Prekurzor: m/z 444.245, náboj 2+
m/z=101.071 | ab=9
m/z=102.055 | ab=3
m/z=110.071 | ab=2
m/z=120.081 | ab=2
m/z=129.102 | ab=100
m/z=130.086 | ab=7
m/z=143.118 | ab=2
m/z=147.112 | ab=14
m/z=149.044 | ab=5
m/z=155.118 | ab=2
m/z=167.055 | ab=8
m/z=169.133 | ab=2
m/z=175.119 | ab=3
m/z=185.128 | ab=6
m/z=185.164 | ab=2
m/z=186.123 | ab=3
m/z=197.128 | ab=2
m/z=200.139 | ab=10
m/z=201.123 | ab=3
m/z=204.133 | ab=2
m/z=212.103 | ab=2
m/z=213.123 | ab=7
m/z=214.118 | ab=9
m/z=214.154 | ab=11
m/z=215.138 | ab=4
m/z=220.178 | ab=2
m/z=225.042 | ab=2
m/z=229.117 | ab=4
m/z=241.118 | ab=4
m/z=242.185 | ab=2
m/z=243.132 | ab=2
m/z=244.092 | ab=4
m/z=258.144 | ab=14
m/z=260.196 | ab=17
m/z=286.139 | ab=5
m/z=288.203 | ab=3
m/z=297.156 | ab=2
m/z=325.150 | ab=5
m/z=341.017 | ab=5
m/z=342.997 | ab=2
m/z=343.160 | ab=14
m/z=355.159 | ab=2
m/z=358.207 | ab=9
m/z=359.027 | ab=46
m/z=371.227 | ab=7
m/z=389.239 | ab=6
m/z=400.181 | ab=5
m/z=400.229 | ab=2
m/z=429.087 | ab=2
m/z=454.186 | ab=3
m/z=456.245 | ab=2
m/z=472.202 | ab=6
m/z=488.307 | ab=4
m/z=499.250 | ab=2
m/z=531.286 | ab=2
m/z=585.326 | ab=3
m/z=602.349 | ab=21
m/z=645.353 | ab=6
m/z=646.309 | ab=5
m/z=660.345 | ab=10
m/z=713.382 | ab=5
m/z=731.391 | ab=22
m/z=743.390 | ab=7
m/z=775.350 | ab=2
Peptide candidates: {"[+57.0215]-VENVEIK": 0.90}
Modified residues: carbamidomethylation on the N-terminus | Elemental formula: C38H66N10O14 | Monoisotopic mass: 886.4760 Da | Bond coverage: 6 of 6 | Source protein: Actin-related protein 2 (arpB, O96621) | Residues: 45-51 | Taxon: Dictyostelium discoideum | Order not fixed by the main ion series: none
Annotation:
- 147.112: y1
- 260.196: y2
- 389.239: y3
- 488.307: y4
- 602.349: y5
- 731.391: y6
- 286.139: b2
- 400.181: b3
- 499.250: b4
- 130.086: y1-17
- 242.185: y2-18
- 371.227: y3-18
- 585.326: y5-17
- 713.382: y6-18
- 129.102: a1
- 258.144: a2
- 186.123: int. NV-28
- 201.123: int. VE-28
- 214.118: int. NV
- 215.138: int. EI-28
- 229.117: int. VE
- 243.132: int. EI
- 244.092: int. EN
- 325.150: int. ENV-18
- 343.160: int. ENV
- 456.245: int. NVEI
- 472.202: int. ENVE
- 102.055: Imm-E

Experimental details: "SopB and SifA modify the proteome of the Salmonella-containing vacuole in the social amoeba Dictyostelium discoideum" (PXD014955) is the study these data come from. The study's record names Dictyostelium discoideum and Salmonella enterica subsp. enterica serovar Typhimurium str. 14028S. Conditions of this sample: fraction: gel slice 6. Protease: trypsin. The fragmentation method was HCD, and the measurements were made on Q Exactive.